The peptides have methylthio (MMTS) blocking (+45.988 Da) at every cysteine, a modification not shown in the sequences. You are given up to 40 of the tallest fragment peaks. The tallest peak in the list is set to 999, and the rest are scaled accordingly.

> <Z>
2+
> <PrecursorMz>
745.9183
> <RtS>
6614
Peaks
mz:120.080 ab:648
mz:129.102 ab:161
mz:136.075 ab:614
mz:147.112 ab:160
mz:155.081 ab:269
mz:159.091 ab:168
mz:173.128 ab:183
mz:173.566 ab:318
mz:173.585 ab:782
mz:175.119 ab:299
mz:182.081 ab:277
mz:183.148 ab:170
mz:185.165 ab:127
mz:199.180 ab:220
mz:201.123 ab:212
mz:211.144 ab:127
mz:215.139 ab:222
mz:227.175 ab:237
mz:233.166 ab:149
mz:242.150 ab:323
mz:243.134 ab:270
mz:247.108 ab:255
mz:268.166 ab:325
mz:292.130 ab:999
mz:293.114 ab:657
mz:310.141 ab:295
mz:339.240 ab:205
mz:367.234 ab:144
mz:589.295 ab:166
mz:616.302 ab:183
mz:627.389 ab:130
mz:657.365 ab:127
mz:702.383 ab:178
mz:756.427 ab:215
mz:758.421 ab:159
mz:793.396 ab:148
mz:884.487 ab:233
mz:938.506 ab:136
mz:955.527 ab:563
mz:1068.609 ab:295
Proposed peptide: GPLVFLEQALIQY (0.99)
Calculated monoisotopic mass: 1489.8181 Da
Precursor error: +2.7 ppm
Explained intensity: 67%
Bond coverage: 10 of 12
From protein: Serine--tRNA ligase, cytoplasmic (Sars1, P26638)
Measured neutral mass: 1489.822 Da
Cleavage: one end was not made by the enzyme
Annotated peaks: 292.130 = y2-H2O, 293.114 = y2-NH3, 120.080 = imm F, 136.075 = imm Y, 955.527 = b9, 268.166 = b3, 242.150 = int(IQ), 310.141 = y2, 1068.609 = b10, 182.081 = y1, 243.134 = int(LE), 155.081 = b2, 227.175 = int(LI), 884.487 = b8, 215.139 = int(LE-CO), 199.180 = int(LI-CO), 756.427 = b7, 339.240 = a4, 183.148 = int(PL-CO), 367.234 = b4, 938.506 = b9-NH3, 627.389 = b6, 211.144 = int(PL)

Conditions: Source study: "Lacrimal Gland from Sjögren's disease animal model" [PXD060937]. Origin (species): Mus musculus. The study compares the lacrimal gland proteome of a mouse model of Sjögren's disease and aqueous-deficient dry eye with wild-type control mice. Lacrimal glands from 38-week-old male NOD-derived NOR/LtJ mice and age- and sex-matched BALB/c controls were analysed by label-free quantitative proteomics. Experimental condition: material: lacrimal gland; strain: NOR/LtJ (NOD-derived); health: Sjögren's disease model (dry eye); time: 38 weeks of age; extract: urea lysate, S-Trap tryptic digest. The peptides result from digestion with trypsin. Tandem mass spectra were obtained on Orbitrap Fusion ETD by means of HCD fragmentation.